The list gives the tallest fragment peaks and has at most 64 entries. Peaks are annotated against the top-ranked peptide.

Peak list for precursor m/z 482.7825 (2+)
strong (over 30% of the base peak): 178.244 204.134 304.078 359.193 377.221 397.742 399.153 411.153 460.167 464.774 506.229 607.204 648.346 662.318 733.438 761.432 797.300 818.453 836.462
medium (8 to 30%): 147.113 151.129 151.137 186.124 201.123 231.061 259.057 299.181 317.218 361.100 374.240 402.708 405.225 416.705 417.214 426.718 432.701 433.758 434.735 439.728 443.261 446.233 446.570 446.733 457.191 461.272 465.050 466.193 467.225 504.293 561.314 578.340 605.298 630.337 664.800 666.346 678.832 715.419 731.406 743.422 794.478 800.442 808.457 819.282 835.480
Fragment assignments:
y1	147.113
y2	204.134
y3	317.218
y5	461.272
y8	808.457
b3	405.225
b4	504.293
b5	561.314
b6	648.346
b7	761.432
b8	818.453
y2-H2O	186.124
y5-H2O	443.261
b6-H2O	630.337
b7-H2O	743.422
b8-H2O	800.442
a7	733.438
Top hit: RTFVGSLGK - very strong
Molecular formula: C43H73N13O12
Theoretical neutral mass: 963.5502 Da
Mass error: +0.3 ppm
Protein: Zinc finger protein 770 (ZNF770, Q6IQ21)
Organism: Homo sapiens
Order not shown by the fragments: T2-F3

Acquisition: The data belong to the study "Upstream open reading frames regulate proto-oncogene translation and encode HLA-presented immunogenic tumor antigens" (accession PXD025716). The sample was taken from Homo sapiens. Sample conditions: material: CD34-enriched hematopoietic progenitor cells from mobilized blood; clinical group: benign (no hematological malignancy); extract: HLA class I peptides (W6/32 immunoaffinity); method: nano-LC-MS/MS, Orbitrap Fusion Lumos, CID, positive. The spectra come from peptides that were not subjected to protease digestion. Fragment ions were generated by CID.